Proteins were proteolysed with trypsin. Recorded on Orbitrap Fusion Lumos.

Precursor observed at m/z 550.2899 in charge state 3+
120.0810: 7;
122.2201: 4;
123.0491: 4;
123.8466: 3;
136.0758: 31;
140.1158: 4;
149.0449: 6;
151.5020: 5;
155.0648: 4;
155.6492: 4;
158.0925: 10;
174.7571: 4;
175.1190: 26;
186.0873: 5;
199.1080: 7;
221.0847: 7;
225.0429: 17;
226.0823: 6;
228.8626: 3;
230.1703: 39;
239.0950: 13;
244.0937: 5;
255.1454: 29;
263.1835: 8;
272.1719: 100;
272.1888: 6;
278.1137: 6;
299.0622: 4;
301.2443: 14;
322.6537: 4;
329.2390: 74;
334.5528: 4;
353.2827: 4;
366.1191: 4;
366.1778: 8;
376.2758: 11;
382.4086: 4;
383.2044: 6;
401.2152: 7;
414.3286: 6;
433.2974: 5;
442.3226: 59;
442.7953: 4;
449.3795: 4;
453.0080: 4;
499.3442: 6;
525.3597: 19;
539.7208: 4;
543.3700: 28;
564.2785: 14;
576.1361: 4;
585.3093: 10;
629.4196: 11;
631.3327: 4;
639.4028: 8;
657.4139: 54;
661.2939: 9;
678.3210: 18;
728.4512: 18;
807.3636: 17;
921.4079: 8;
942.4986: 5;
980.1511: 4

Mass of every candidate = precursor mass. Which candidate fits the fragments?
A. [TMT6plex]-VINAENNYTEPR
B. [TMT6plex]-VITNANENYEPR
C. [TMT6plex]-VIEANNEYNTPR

(B)
Per candidate, the matched b and y ions number 5 for A, 12 for B and 4 for C.

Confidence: very strong
Marked peaks:
mz,ion
272.1719,y2
329.2390,b1
442.3226,b2
657.4139,b4
230.1703,intact tag
136.0758,Y immonium
255.1454,y2-NH3
543.3700,b3
175.1190,y1
525.3597,b3-H2O
678.3210,y5
728.4512,b5
807.3636,y6
301.2443,a1
564.2785,y4
629.4196,a4
158.0925,y1-NH3
661.2939,y5-NH3
921.4079,y7
639.4028,b4-H2O
401.2152,y3
383.2044,y3-H2O
414.3286,a2
278.1137,internal NY
226.0823,internal NE-H2O
244.0937,internal NE
186.0873,internal NA